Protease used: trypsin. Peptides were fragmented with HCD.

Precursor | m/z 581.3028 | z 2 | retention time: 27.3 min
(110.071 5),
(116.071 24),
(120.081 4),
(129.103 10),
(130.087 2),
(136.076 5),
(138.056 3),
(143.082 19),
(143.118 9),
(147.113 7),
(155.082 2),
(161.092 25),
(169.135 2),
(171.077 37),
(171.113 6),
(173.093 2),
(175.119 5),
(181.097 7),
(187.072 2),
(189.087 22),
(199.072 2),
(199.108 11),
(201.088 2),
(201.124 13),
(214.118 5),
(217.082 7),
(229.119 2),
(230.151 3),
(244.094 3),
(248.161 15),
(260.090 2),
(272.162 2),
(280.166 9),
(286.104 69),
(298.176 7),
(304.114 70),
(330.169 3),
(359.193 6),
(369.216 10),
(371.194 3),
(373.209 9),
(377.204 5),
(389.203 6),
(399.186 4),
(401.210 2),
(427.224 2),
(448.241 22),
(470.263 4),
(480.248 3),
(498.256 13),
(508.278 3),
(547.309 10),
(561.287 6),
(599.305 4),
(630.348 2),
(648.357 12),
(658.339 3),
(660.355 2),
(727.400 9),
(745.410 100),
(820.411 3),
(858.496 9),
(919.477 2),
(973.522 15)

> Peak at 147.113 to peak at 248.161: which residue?
Observed difference: 101.048. Matching residue: threonine (T). Residue mass: 101.048.

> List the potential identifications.
STDLPTVAETK
Match confidence: 99%
Alternatives: none

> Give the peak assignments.
y1-H2O	129.103
y1-NH3	130.087
int VA-CO	143.118
y1	147.113
a2	161.092
b2-H2O	171.077
int VA	171.113
int AE-CO	173.093
int PT-H2O	181.097
b2	189.087
int TD-H2O	199.072
int PT	199.108
int AE	201.088
int TV	201.124
int TD	217.082
int DL	229.119
y2-H2O	230.151
y2	248.161
int TVA	272.162
int PTV-H2O	280.166
b3-H2O	286.104
int PTV	298.176
b3	304.114
int TDL	330.169
y3-H2O	359.193
int PTVA	369.216
y7 2+	373.209
y3	377.204
b4-H2O	399.186
y4	448.241
int PTVAE	498.256
y5	547.309
int PTVAET	599.305
y6-H2O	630.348
y6	648.357
y7-H2O	727.400
y7	745.410
y8	858.496
y9	973.522

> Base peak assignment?
The signal at m/z 745.410 is annotated y7: the last 7 residues (PTVAETK), charge 1+.

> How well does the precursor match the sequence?
m/z (calc) = 581.3035; error = -1.2 ppm.

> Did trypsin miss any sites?
It has none.